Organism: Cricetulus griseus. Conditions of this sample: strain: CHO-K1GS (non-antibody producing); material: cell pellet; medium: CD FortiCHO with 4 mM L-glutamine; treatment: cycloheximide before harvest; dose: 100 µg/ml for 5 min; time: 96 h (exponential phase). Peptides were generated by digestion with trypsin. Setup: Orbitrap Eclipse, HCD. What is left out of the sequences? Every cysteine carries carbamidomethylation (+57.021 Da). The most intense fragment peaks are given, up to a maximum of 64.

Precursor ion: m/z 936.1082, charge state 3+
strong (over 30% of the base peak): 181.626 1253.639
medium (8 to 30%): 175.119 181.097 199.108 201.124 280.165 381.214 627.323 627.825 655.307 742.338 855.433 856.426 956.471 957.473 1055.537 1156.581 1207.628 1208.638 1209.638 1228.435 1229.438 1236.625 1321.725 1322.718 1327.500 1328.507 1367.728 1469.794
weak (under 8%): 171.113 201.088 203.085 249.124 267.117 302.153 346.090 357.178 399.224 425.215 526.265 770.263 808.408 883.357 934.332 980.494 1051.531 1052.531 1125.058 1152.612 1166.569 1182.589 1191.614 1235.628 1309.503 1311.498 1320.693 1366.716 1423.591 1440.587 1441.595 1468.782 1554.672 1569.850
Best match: MYSSDDALDDDVLLPTVTLSETSYR
Posterior probability: 99%
PTMs: none | Mass error: +4.5 ppm | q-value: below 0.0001 | Residues whose order the peaks leave open: M1-A7, T18-L19, S23-Y24
Fragment matches: 171.113 int PT-CO, 175.119 y1, 181.097 int PT-H2O, 199.108 int PT, 201.124 int TV, 267.117 a2, 346.090 int DDD, 399.224 int PTVT, 425.215 y3, 526.265 y4, 627.323 y11++, 627.825 y11++ isotope, 655.307 y5, 742.338 y6, 770.263 b7, 883.357 b8, 956.471 y8, 957.473 y8 isotope, 1055.537 y9, 1156.581 y10, 1228.435 b11, 1229.438 b11 isotope, 1235.628 y11-H2O, 1253.639 y11, 1309.503 b12-H2O, 1327.500 b12, 1328.507 b12 isotope, 1366.716 y12, 1440.587 b13, 1441.595 b13 isotope